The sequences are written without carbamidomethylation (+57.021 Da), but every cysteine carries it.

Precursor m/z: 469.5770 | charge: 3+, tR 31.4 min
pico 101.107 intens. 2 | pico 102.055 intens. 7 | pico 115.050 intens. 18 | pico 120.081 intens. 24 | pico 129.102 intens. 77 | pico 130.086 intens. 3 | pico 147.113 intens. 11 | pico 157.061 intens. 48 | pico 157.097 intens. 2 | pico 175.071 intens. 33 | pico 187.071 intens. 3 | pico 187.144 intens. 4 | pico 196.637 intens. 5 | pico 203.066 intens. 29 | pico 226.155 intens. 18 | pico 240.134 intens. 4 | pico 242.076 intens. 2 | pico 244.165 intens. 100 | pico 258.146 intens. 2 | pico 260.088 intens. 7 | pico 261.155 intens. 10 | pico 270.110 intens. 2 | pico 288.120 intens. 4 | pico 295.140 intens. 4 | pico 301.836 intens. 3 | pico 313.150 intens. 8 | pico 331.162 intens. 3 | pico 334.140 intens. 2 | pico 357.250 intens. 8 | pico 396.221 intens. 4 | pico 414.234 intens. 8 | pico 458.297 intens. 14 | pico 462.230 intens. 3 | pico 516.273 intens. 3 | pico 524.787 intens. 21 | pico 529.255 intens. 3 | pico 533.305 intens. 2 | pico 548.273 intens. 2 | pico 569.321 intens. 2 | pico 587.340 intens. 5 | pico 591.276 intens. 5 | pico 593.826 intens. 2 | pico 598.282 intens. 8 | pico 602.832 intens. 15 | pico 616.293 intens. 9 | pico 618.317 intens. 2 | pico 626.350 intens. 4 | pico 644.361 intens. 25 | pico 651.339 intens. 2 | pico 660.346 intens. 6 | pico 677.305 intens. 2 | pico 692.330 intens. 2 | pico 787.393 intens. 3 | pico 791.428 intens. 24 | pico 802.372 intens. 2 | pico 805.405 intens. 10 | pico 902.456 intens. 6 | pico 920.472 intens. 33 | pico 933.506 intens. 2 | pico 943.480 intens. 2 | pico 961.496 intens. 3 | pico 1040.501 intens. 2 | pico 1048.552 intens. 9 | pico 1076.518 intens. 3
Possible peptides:
1. SDGVKEFGETLPK	very high
Molecular formula: C62H99N15O22; Theoretical neutral mass: 1405.7089 Da; Mass error: +0.2 ppm; Intensity explained: 77%; Protein's organism: Sordaria macrospora; Neutral mass: 1405.709 Da; Residues the ladder does not order: none
Marked peaks:
pico 101.107 intens. 2 Imm-K | pico 102.055 intens. 7 Imm-E | pico 115.050 intens. 18 ? | pico 120.081 intens. 24 Imm-F | pico 129.102 intens. 77 y1-H2O | pico 130.086 intens. 3 y1-NH3 | pico 147.113 intens. 11 y1 | pico 157.061 intens. 48 ? | pico 157.097 intens. 2 GV internal | pico 175.071 intens. 33 a2 | pico 187.071 intens. 3 GE internal | pico 187.144 intens. 4 ? | pico 196.637 intens. 5 ? | pico 203.066 intens. 29 b2 | pico 226.155 intens. 18 y2-H2O | pico 240.134 intens. 4 KE-H2O internal | pico 242.076 intens. 2 b3-H2O | pico 244.165 intens. 100 y2 | pico 258.146 intens. 2 KE internal | pico 260.088 intens. 7 b3 | pico 261.155 intens. 10 ? | pico 270.110 intens. 2 GET-H2O internal | pico 288.120 intens. 4 GET internal | pico 295.140 intens. 4 ? | pico 301.836 intens. 3 ? | pico 313.150 intens. 8 ? | pico 331.162 intens. 3 ? | pico 334.140 intens. 2 EFG internal | pico 357.250 intens. 8 y3 | pico 396.221 intens. 4 y7²⁺ | pico 414.234 intens. 8 GVKE internal | pico 458.297 intens. 14 y4 | pico 462.230 intens. 3 ? | pico 516.273 intens. 3 y9-NH3²⁺ | pico 524.787 intens. 21 y9²⁺ | pico 529.255 intens. 3 ? | pico 533.305 intens. 2 ? | pico 548.273 intens. 2 ? | pico 569.321 intens. 2 ? | pico 587.340 intens. 5 y5 | pico 591.276 intens. 5 ? | pico 593.826 intens. 2 y11-H2O²⁺ | pico 598.282 intens. 8 b6-H2O | pico 602.832 intens. 15 y11²⁺ | pico 616.293 intens. 9 b6 | pico 618.317 intens. 2 ? | pico 626.350 intens. 4 y6-H2O | pico 644.361 intens. 25 y6 | pico 651.339 intens. 2 y12-H2O²⁺ | pico 660.346 intens. 6 y12²⁺ | pico 677.305 intens. 2 ? | pico 692.330 intens. 2 ? | pico 787.393 intens. 3 ? | pico 791.428 intens. 24 y7 | pico 802.372 intens. 2 b8-H2O | pico 805.405 intens. 10 ? | pico 902.456 intens. 6 y8-H2O | pico 920.472 intens. 33 y8 | pico 933.506 intens. 2 ? | pico 943.480 intens. 2 ? | pico 961.496 intens. 3 ? | pico 1040.501 intens. 2 ? | pico 1048.552 intens. 9 ? | pico 1076.518 intens. 3 ?

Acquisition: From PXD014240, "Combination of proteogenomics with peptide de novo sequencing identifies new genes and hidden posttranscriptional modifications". The sample was taken from Sordaria macrospora. Sample details: strain: R19027 (wild type); genotype: wild type; genome: PRJNA391581; material: mycelium; time: 7 days; medium: BMM liquid medium; method: trypsin digestion, pH 8. Proteins were subjected to digestion with trypsin.